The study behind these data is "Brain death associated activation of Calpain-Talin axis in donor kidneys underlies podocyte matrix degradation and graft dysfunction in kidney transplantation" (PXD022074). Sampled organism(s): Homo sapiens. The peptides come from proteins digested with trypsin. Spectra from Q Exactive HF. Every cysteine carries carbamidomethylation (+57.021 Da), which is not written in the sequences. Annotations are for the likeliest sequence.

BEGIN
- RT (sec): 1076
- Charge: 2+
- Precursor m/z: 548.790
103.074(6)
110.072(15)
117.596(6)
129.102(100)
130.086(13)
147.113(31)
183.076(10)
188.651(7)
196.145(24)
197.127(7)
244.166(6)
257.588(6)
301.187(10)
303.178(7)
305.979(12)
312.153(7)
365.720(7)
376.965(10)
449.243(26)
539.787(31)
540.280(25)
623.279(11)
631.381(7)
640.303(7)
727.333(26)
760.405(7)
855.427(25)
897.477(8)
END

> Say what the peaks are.
147.11,y1 +K
244.17,y2 +P
301.19,y3 +G
640.30,y6 +DSH
727.33,y7 +S
855.43,y8 +K
129.10,y1-H2O
130.09,y1-NH3
623.28,y6-NH3
539.79,precursor-H2O²⁺
540.28,precursor-NH3²⁺
110.07,H immonium

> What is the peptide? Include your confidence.
1. QLKSDSHGPK, 99%

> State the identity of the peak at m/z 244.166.
m/z 244.166 is y2: the last 2 residues (PK), charge 1+.